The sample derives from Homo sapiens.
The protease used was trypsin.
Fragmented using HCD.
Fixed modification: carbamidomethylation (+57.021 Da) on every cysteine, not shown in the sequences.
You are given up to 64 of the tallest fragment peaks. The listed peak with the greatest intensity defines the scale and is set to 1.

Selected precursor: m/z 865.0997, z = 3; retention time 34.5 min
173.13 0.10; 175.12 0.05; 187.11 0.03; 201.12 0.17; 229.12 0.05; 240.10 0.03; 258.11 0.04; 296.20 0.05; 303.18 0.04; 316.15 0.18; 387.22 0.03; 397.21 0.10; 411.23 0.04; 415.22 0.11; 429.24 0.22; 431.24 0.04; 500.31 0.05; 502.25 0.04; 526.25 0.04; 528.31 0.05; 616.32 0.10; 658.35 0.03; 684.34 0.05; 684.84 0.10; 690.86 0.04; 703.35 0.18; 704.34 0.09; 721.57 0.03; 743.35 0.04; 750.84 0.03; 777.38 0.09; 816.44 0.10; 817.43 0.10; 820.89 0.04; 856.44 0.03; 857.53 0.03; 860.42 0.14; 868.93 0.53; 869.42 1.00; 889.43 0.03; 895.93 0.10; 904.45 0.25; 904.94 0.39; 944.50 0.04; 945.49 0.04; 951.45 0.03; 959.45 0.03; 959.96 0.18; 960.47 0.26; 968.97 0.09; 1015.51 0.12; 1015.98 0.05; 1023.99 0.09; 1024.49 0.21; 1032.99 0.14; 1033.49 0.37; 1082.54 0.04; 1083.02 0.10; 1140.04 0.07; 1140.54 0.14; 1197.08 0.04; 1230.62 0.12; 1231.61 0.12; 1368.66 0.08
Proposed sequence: LSLDVEQAPSGQHSQ(deam)AQLSGQQQR (0.55) / LSLDVEQAPSGQHSQAQ(deam)LSGQQQR (0.40)
The fragments leave the site open.
Organism: Homo sapiens
Precursor neutral mass: 2592.277 Da
Peak labels, taking the likeliest candidate: 173.13 a2; 175.12 y1; 201.12 b2; 229.12 internal-LD; 240.10 internal-EQ-H2O; 258.11 internal-EQ; 296.20 b3-H2O; 303.18 y2; 316.15 internal-SLD; 411.23 b4-H2O; 415.22 internal-SLDV; 429.24 b4; 431.24 y3; 500.31 a5; 528.31 b5; 616.32 y5; 684.84 y12^2; 703.35 y6; 777.38 y14^2; 816.44 y7; 820.89 y15^2; 856.44 b8; 860.42 y16-H2O^2; 869.42 y16^2; 889.43 b17^2; 895.93 y17-H2O^2; 904.94 y17^2; 944.50 y8; 959.96 y18-H2O^2; 960.47 y18-H2O^2+i; 968.97 y18^2; 1024.49 y19-H2O^2; 1033.49 y19^2; 1083.02 y20^2; 1140.54 y21^2; 1197.08 y22^2; 1231.61 y11; 1368.66 y12